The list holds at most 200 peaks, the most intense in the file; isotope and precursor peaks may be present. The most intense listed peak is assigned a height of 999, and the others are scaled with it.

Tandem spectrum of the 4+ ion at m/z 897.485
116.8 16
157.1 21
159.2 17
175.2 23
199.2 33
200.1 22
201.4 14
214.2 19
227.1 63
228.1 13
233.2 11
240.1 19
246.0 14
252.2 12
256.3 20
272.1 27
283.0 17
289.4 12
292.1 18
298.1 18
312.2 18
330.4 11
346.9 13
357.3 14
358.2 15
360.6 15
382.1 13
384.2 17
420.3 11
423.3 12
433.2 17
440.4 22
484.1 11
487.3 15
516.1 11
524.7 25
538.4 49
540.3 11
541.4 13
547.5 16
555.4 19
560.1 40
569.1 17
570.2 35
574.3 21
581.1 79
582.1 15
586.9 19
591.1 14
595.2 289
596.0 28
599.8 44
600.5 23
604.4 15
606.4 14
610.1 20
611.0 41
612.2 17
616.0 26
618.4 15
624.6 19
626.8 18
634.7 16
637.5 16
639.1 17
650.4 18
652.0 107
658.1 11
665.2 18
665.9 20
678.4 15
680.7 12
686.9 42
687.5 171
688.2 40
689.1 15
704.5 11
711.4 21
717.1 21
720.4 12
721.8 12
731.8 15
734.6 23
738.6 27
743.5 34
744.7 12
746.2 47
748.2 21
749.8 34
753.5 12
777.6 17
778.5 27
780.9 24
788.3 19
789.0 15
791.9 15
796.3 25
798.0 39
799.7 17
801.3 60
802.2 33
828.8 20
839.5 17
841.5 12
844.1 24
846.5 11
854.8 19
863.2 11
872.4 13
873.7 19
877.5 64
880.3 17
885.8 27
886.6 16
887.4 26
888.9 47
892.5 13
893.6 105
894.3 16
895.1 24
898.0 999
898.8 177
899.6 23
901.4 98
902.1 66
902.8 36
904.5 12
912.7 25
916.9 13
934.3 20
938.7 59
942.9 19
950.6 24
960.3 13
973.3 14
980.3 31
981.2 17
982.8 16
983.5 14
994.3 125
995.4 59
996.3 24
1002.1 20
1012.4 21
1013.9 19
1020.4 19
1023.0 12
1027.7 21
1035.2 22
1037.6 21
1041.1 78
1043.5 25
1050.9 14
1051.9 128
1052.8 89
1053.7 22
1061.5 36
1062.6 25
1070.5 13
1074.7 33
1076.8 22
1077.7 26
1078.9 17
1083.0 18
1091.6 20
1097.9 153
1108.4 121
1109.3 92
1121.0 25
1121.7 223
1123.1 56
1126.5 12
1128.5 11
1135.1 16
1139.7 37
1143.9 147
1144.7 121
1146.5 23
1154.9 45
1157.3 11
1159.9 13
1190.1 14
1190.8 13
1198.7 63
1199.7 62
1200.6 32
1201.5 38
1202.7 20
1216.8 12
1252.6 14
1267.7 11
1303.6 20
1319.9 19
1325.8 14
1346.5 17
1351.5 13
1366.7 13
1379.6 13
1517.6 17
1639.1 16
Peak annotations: 175.2 y1; 199.2 a2; 227.1 b2; 272.1 y2; 298.1 b3; 595.2 b12^2 or y17-18^3; 599.8 y11^2; 686.9 b14^2; 743.5 b15^2; 801.3 b16^2; 888.9 y26^3; 901.4 y17^2; 994.3 y19^2; 1051.9 y20^2; 1108.4 y21^2; 1121.0 y33^3; 1143.9 y22^2; 1198.7 y11
Best match: LIAGLDRPSAGHIALDGEPITGPHPGVGLVFQEPR
Estimated confidence: almost certain
Mods: none
Chemical formula: C161H256N46O47
Calculated monoisotopic mass: 3585.9056 Da
Intensity explained: 19%
Observed mass: 3585.911 Da
Order not fixed by the main ion series: G4-S9, A10-I13, G17-E18, P19-H24, P25-E33

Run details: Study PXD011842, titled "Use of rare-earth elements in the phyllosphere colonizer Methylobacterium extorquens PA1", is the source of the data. The sample derives from Methylorubrum extorquens PA1. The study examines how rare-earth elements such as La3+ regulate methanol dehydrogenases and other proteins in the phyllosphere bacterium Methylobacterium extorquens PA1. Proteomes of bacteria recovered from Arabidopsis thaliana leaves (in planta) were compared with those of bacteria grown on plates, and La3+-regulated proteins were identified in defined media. Experimental condition: strain: PA1; material: bacterial cells. Protease used: trypsin. Data were collected with HCD fragmentation on Orbitrap Fusion. Fragment masses are of low resolution, good to about 0.5 m/z.